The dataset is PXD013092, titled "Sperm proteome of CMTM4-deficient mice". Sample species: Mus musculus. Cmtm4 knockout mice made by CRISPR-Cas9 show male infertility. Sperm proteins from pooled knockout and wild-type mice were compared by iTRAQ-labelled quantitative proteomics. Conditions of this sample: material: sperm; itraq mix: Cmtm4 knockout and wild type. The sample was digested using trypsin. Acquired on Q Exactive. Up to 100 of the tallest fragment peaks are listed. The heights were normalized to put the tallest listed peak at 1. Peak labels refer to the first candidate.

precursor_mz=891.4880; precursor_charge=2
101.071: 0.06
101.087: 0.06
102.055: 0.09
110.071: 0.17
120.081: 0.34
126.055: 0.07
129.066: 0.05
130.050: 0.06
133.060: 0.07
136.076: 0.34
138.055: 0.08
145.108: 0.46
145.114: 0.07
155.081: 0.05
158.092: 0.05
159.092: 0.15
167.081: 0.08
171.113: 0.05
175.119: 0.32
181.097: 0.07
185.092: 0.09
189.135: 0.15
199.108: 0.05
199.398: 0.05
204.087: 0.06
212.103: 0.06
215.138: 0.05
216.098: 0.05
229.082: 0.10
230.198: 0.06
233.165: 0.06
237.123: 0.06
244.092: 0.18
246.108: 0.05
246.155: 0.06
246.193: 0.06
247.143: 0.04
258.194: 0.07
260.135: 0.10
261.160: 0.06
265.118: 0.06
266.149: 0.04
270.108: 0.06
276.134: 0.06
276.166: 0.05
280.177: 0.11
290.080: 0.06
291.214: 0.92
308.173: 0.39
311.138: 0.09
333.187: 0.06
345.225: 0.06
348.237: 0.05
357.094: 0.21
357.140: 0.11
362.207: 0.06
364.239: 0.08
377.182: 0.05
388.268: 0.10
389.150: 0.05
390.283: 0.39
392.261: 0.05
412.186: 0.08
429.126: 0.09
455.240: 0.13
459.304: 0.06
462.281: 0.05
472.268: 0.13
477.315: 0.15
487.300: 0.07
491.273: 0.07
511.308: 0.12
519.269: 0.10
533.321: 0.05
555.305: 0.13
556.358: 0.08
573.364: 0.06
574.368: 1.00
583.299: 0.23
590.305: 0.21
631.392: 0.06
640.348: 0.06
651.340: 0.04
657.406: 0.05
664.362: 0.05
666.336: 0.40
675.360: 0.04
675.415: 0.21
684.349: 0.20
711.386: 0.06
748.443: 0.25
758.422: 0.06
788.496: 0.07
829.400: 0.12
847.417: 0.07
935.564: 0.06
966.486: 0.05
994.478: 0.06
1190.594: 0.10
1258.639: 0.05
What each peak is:
mz,ion
291.214,y1 +K[iTRAQ4plex]
390.283,y2 +V
477.315,y3 +S
574.368,y4 +P
675.415,y5 +T
788.496,y6 +L
935.564,y7 +F
308.173,b1 +[iTRAQ4plex]-Y
455.240,b2 +F
583.299,b3 +Q
684.349,b4 +T
847.417,b5 +Y
994.478,b6 +F
459.304,y3-H2O
556.358,y4-H2O
657.406,y5-H2O
666.336,b4-H2O
829.400,b5-H2O
1190.594,b8-H2O
280.177,a1
555.305,a3
966.486,a6
167.081,int(PS-H2O)
171.113,int(TP-CO)
181.097,int(TP-H2O)
185.092,int(PS)
199.108,int(TP)
215.138,int(LT)
233.165,int(FL-CO)
237.123,int(TY-CO)
261.160,int(FL)
265.118,int(TY)
276.134,int(FQ)
311.138,int(YF)
362.207,int(FLT)
377.182,int(FQT)
412.186,int(TYF)
101.071,imm. Q
120.081,imm. F
136.076,imm. Y
145.108,whole tag
Proposed peptide: [iTRAQ4plex]-YFQTYFLTPSVK[iTRAQ4plex]
Estimated probability: 99%
Mods: an iTRAQ 4-plex tag on the N-terminus and an iTRAQ 4-plex tag on K12 | Formula: C82[13C]6H128N16[15N]2O21 | Mass error: -1.6 ppm | Share of listed intensity explained: 59% | Cleavages seen: 11 of 11 | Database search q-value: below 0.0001 | Protein: Guanine nucleotide-binding protein-like 1 (Gnl1, P36916) | Position in protein: 397-408 | Protein's organism: Mus musculus